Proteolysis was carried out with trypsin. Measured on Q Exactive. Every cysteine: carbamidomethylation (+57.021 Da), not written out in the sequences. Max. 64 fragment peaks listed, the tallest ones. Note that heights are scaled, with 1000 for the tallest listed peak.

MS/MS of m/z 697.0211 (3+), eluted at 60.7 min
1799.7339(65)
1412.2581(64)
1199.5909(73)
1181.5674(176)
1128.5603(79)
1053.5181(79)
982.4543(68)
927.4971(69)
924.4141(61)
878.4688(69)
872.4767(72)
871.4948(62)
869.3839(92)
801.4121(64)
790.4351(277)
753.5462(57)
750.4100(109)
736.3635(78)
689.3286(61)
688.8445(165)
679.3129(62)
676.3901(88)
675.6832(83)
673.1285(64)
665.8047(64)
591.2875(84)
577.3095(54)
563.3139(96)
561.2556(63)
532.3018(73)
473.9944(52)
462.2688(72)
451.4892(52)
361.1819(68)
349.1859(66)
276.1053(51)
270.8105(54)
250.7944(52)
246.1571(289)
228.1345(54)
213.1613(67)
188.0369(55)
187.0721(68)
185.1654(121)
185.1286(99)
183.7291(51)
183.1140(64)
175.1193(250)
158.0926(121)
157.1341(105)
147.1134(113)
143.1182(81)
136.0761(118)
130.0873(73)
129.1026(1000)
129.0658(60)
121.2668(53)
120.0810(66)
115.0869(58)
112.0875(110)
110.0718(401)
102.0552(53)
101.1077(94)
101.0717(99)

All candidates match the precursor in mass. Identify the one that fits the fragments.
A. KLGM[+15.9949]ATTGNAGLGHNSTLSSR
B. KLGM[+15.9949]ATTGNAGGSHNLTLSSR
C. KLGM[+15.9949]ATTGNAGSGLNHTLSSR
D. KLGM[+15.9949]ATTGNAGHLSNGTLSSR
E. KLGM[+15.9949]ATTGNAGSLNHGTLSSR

The answer is KLGM[+15.9949]ATTGNAGGSHNLTLSSR, option B. Counting the matched b and y ions gives 7 for A, 10 for B, 8 for C, 7 for D and 7 for E.

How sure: 0.99
Ions assigned: 101.1077 -> a1, 110.0718 -> Imm-H, 112.0875 -> Imm-R-NH3, 158.0926 -> y1-NH3, 175.1193 -> y1, 349.1859 -> y3, 462.2688 -> y4, 563.3139 -> y5, 675.6832 -> precursor-CH4SO+++, 676.3901 -> y6, 736.3635 -> y15++, 790.4351 -> y7, 927.4971 -> y8, 1128.5603 -> y11, 1199.5909 -> y12